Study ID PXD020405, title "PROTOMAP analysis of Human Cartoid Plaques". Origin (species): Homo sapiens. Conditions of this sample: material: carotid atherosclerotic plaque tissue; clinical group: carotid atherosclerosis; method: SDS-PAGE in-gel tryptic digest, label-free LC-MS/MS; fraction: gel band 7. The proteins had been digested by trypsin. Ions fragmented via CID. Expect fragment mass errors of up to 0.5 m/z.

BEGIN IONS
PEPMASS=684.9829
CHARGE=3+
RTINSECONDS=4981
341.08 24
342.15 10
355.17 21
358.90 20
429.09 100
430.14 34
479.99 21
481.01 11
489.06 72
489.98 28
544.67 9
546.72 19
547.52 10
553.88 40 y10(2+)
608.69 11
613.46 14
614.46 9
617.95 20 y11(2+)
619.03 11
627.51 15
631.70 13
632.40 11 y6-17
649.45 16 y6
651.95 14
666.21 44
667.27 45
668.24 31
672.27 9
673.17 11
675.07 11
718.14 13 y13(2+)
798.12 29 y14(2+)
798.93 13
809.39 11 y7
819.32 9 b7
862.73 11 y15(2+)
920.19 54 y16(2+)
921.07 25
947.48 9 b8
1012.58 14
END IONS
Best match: DVDEC[Carbamidomethyl]SLKPSIC[Carbamidomethyl]GTAVC[Propionamide]K (35%)
Neutral mass: 2051.927 Da